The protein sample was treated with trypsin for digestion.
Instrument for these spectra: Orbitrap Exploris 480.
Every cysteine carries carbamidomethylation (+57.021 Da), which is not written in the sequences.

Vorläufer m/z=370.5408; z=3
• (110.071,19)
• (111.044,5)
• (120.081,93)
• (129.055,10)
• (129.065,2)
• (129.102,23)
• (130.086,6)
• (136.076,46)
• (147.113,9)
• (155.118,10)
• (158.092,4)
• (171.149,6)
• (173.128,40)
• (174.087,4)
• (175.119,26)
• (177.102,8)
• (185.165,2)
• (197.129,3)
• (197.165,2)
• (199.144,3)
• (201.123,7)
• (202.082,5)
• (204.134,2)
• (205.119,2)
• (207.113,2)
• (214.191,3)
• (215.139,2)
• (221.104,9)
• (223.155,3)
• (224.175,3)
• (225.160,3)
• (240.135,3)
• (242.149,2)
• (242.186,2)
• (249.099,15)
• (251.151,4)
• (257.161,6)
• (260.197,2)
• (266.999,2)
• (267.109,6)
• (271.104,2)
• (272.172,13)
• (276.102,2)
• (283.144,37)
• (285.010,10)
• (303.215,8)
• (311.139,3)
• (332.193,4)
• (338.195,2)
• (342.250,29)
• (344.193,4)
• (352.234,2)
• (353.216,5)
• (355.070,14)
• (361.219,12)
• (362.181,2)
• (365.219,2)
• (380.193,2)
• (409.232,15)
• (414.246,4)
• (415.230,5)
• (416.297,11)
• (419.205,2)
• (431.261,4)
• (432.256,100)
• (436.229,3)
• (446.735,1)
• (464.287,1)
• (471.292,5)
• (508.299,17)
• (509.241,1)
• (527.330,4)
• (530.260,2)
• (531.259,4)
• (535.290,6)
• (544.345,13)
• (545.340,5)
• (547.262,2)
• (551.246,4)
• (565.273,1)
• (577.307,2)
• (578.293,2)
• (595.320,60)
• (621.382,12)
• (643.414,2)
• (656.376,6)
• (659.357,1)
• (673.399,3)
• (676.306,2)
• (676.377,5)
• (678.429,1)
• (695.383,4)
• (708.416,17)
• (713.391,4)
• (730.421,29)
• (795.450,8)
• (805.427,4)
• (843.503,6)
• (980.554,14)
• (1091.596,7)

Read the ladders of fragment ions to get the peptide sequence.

Precursor m/z = 370.5408, charge = 3+, neutral mass = 1108.601 Da.

y ions read from the C-terminal end; the starting point is water plus a proton (19.018):
y1 175.119: +156.101 = R
y2 303.215: +128.096 = K
y3 416.297: +113.082 = L/I
y4 545.340: +129.043 = E
y5 673.399: +128.059 = Q
y6 730.421: +57.022 = G
y7 843.503: +113.082 = L/I
y8 980.554: +137.051 = H
What remains between the final y ion and the whole peptide (MH+)? 129.05 = E

The b series is read from the N-terminus and starts from a proton (1.007):
b2 267.109: +266.102 = a gap, perhaps E + H
b3 380.193: +113.084 = L/I
b5 565.273: +185.080 = a gap, perhaps A + N, or G + Q

Sequence matched: EHIGQELKR (theoretical mass 1108.599 Da). Caveat: nothing in these steps tells L from I.

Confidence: confident
Identified fragments: 730.42 (y6); 175.12 (y1); 110.07 (imm H); 249.10 (b2-H2O); 980.55 (y8); 416.30 (y3); 303.22 (y2); 656.38 (y5-NH3); 267.11 (b2); 843.50 (y7); 545.34 (y4); 158.09 (y1-NH3); 527.33 (y4-H2O); 713.39 (y6-NH3); 436.23 (internal HIGQ); 673.40 (y5); 362.18 (b3-H2O); 380.19 (b3); 547.26 (b5-H2O); 419.21 (b4-H2O); 676.31 (b6-H2O); 565.27 (b5)